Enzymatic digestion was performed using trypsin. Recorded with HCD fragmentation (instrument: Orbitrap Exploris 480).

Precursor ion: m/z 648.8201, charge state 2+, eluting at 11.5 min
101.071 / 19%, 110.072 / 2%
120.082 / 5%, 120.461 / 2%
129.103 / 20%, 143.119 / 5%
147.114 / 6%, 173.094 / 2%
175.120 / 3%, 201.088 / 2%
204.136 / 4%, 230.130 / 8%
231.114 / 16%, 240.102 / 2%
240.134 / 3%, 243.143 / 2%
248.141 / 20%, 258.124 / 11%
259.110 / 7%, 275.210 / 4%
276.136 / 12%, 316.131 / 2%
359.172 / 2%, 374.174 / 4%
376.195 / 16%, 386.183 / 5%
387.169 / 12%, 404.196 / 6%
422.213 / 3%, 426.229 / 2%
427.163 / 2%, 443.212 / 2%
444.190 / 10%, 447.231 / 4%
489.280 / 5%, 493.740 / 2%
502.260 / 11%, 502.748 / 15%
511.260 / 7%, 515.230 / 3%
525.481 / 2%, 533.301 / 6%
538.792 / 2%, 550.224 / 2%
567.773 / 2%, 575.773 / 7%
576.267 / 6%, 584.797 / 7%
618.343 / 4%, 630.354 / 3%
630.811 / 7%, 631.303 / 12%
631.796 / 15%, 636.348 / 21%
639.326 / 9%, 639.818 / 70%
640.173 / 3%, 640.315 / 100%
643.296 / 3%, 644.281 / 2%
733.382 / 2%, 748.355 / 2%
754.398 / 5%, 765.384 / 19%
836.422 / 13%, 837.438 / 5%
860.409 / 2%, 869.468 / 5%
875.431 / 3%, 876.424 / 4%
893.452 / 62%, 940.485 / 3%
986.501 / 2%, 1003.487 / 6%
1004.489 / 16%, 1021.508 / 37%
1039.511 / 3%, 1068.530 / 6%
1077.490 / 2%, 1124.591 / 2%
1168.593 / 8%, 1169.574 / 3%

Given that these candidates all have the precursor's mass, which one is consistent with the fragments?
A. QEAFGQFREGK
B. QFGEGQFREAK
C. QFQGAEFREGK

C fits best. Matched fragment ions of the b and y series: 8 for A, 7 for B and 15 for C.

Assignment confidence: 0.99
Matched peaks:
mz,ion
101.071,a1
120.082,Imm-F
129.103,y1-H2O
147.114,y1
173.094,internal-AE-CO
201.088,internal-AE
204.136,y2
248.141,a2
258.124,b2-H2O
259.110,b2-NH3
276.136,b2
376.195,a3
386.183,b3-H2O
387.169,b3-NH3
404.196,b3
443.212,b4-H2O
444.190,b4-NH3
447.231,y8^2
489.280,y4
502.260,y9-H2O^2
502.748,y9-NH3^2
511.260,y9^2
515.230,b5-NH3
575.773,b10^2
584.797,y10^2
618.343,y5-H2O
636.348,y5
639.818,precursor-H2O^2
640.315,precursor-NH3^2
643.296,b6-H2O
644.281,b6-NH3
765.384,y6
836.422,y7
875.431,y8-H2O
876.424,y8-NH3
893.452,y8
1003.487,y9-H2O
1004.489,y9-NH3
1021.508,y9
1168.593,y10